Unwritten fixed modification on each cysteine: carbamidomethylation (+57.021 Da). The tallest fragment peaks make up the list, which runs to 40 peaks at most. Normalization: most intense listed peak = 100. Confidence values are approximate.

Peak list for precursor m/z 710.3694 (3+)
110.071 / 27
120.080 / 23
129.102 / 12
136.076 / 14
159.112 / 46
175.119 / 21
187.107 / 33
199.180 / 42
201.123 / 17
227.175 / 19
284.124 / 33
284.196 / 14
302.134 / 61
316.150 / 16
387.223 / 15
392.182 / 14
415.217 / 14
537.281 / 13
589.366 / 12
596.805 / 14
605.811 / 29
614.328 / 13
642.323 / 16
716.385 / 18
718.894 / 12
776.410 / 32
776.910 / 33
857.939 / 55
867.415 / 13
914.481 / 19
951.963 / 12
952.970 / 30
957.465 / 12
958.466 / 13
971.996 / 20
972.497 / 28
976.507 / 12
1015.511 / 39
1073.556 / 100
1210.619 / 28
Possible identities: {"VSDLYDLIHPNASDTLTVR": "99%"}
Modifications: none; Precursor mass error: +3.0 ppm; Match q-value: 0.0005; Neutral mass: 2128.086 Da; Order not fixed by the main ion series: N11-D14, T15-V18
Interpreted peaks:
1073.56 y10
302.13 b3
857.94 y15^2+
159.11 a2
199.18 LI-28 internal
1015.51 y18^2+
284.12 b3-18
187.11 b2
776.91 y14^2+ 13C
776.41 y14^2+
605.81 y11^2+
1210.62 y11
972.50 y17^2+ 13C
110.07 imm(H)
175.12 y1
972.00 y17^2+
227.18 LI internal
914.48 y16^2+
201.12 TV internal
316.15 SDL internal
387.22 a4
596.81 y11-18^2+
392.18 DLY internal
415.22 b4
136.08 imm(Y)
537.28 y10^2+
589.37 y5
976.51 y9
718.89 y13^2+

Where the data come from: Sample conditions: material: biological traces on historical clothing; extract: SDS-PAGE single band, trypsin digest. Cleaved with trypsin. Note that the instrument was Orbitrap Astral.